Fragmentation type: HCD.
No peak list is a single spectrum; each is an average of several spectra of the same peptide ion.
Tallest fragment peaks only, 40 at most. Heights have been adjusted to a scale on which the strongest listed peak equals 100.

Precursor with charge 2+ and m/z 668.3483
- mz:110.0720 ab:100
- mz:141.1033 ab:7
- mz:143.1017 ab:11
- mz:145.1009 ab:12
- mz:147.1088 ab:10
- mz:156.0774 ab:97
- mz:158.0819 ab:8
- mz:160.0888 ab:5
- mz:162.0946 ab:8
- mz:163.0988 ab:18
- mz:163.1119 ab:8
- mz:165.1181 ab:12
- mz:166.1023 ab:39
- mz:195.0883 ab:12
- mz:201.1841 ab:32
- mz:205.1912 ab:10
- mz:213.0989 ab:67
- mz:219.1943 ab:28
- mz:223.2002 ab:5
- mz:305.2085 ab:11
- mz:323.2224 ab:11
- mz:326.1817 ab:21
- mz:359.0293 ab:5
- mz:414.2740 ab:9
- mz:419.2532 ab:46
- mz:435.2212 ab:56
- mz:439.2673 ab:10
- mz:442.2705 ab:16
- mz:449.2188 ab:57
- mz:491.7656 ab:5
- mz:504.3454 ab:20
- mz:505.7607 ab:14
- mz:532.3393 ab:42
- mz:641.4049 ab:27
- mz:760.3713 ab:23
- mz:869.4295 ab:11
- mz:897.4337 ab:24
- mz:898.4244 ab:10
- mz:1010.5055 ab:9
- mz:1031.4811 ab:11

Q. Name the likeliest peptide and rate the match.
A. [iTRAQ8plex]-HSC[Carbamidomethyl]AHLLGH
Posterior probability: 0.99

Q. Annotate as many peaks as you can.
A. 156.08 [y1], 213.10 [y2], 326.18 [y3], 439.27 [y4], 442.27 [b1], 760.37 [b4], 897.43 [b5], 449.22 [b5²⁺], 1010.51 [b6], 505.76 [b6²⁺], 195.09 [y2-H2O], 414.27 [a1], 869.43 [a5], 110.07 [immonium H], 305.21 [whole tag], 898.42 [b5+i]

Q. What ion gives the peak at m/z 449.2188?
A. m/z 449.2188 is due to b5²⁺, that is, the first 5 residues (HSCAH), charge 2+.